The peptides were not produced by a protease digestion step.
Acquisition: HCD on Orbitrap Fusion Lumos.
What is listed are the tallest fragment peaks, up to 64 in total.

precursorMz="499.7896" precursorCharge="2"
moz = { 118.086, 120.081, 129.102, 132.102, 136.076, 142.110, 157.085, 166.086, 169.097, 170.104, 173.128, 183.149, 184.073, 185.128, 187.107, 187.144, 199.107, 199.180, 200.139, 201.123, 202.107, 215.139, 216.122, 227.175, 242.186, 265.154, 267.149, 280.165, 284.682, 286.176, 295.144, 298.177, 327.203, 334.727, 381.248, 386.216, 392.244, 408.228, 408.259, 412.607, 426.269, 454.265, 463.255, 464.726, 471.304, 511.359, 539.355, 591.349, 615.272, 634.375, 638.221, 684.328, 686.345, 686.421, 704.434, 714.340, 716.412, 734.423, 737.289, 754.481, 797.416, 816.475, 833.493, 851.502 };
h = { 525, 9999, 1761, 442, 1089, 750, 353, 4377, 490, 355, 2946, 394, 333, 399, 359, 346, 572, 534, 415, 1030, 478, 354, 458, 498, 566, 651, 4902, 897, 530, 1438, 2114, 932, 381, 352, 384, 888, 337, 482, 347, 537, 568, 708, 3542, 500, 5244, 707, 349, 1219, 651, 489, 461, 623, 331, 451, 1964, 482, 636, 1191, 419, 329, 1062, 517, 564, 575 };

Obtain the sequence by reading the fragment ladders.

The uncharged mass of the precursor at m/z 499.7896 (2+) is 997.565 Da.

y ions read from the C-terminal end; the starting point is water plus a proton (19.018):
y1 166.086: +147.068 = F
y2 265.154: +99.068 = V
y4 463.255: +198.101 = possibly P + T
y5 591.349: +128.094 = K
y6 704.434: +113.085 = L/I
y7 851.502: +147.068 = F
Last y ion to MH+: 147.07 = F

Stepping through the b ions from the N-terminus, beginning from a proton (1.007):
b2 295.144: +294.137 = tentatively F + F
b3 408.228: +113.084 = L/I
b? 734.423: +326.195 = an unassigned stretch
b? 833.493: +99.070 = V
Last b -> MH+ - H2O (whole peptide): 147.07 = F

So far the sequence reads FFLK[198.101]VF, with masses in place of the unread parts. L = Leu or Ile.

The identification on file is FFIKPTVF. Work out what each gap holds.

198.101: PT, 198.100 by calculation
The whole peptide comes to 997.564 Da, against 997.565 measured.

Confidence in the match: 99%
Fragment assignments:
120.081,immonium F
166.086,y1
173.128,int TV-CO
199.107,int PT
201.123,int TV
242.186,int IK
265.154,y2
267.149,a2
280.165,int PTV-H2O
295.144,b2
298.177,int PTV
327.203,int KPT
408.228,b3
426.269,int KPTV
463.255,y4
591.349,y5
686.421,y6-H2O
704.434,y6
716.412,b6-H2O
734.423,b6
833.493,b7
851.502,y7